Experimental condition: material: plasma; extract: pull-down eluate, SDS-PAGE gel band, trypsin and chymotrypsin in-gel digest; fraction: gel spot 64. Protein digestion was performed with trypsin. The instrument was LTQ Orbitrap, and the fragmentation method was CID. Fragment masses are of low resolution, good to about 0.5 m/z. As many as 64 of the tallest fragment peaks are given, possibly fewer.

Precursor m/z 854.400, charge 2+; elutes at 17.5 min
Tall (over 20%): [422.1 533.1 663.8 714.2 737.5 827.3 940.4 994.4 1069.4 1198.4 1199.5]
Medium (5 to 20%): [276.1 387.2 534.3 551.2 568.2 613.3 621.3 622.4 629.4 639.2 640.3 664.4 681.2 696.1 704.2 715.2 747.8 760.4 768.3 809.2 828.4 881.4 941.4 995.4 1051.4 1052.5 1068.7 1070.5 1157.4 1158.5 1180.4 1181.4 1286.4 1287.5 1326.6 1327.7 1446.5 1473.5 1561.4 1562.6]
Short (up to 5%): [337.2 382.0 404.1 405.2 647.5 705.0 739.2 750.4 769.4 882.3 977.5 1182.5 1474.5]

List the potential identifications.
- SFFKEEIIYEC[Carbamidomethyl]DK: 99%

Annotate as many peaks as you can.
y3 at 422.1; y4 at 551.2; y5 at 714.2; y6 at 827.3; y7 at 940.4; y8 at 1069.4; y9 at 1198.4; y10 at 1326.6; y10^2 at 663.8; y11 at 1473.5; y11^2 at 737.5; b3 at 382.0; b5 at 639.2; b6 at 768.3; b7 at 881.4; b8 at 994.4; b9 at 1157.4; b10 at 1286.4; b11 at 1446.5; y3-H2O at 404.1; y4-H2O at 533.1; y5-H2O at 696.1; y6-H2O at 809.2; y8-H2O at 1051.4; y9-H2O at 1180.4; b5-H2O at 621.3; b6-H2O at 750.4; b8-NH3 at 977.5; b5 M+1 at 640.3; y5 M+1 at 715.2; b6 M+1 at 769.4; y6 M+1 at 828.4; b7 M+1 at 882.3; y7 M+1 at 941.4; b8 M+1 at 995.4; y8-H2O M+1 at 1052.5; y8 M+1 at 1070.5; b9 M+1 at 1158.5; y9 M+1 at 1199.5; b10 M+1 at 1287.5; y10 M+1 at 1327.7; y11 M+1 at 1474.5